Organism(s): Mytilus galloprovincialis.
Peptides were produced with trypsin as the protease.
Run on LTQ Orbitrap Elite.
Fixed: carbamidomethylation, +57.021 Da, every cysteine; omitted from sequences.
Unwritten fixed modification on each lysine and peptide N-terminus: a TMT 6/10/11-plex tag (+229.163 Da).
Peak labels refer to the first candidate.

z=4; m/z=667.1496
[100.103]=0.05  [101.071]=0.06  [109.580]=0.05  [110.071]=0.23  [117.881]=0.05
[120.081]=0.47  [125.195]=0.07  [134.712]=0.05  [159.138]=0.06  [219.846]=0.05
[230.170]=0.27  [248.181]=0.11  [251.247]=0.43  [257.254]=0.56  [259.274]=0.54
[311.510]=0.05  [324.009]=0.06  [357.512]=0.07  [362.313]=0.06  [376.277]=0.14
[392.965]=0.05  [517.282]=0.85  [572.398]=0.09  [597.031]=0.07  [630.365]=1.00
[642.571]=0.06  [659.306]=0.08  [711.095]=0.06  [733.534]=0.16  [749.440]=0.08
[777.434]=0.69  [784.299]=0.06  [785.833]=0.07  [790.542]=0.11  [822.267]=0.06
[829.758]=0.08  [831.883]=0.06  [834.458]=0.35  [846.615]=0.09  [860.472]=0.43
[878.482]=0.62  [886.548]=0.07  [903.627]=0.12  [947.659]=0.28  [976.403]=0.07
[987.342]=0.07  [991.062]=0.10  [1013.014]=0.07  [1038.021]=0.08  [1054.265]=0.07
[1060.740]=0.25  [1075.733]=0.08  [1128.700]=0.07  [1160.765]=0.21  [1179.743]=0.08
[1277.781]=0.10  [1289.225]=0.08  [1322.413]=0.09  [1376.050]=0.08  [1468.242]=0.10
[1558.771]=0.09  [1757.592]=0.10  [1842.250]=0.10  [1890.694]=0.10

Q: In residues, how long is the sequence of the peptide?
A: 18 residues in total.

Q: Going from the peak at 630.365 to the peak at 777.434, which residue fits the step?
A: Peak-to-peak difference 147.069; matches phenylalanine (F), residue mass 147.068.

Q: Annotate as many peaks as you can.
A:
376.28: y1
733.53: y2
846.62: y3
947.66: y4
1060.74: y5
517.28: b3
630.37: b4
777.43: b5
878.48: b6
860.47: b6-H2O
749.44: a5
572.40: int. TLK
101.07: imm. Q
120.08: imm. F
230.17: whole tag

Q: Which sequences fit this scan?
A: {"ATDLFTINQDSGIITLKK": "secure"}

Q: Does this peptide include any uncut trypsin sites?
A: After K17; 1 in total.

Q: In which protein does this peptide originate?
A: Protocadherin Fat 4 (MGAL_10B068602, A0A8B6FW24), residues 85 to 102.